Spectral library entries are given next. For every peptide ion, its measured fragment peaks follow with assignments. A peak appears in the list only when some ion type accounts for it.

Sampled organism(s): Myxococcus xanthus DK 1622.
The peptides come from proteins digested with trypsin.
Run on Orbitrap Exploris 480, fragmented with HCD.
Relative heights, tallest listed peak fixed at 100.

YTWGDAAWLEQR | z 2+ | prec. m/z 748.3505
260.139 10 (internal TW-CO),
265.118 19 (b2),
288.134 9 (internal TW),
303.177 20 (y2),
359.134 12 (internal WGD),
430.170 4 (internal WGDA),
432.220 19 (y3),
460.181 3 (internal TWGD),
490.207 5 (b4-H2O),
545.305 35 (y4),
607.786 6 (y10-NH3(2+)),
616.296 12 (y10(2+)),
676.276 4 (b6-H2O),
731.384 50 (y5),
739.352 11 (p-H2O(2+)),
802.421 44 (y6),
873.459 40 (y7),
988.485 33 (y8),
1045.507 100 (y9),
1231.586 63 (y10)
Certainty: 0.99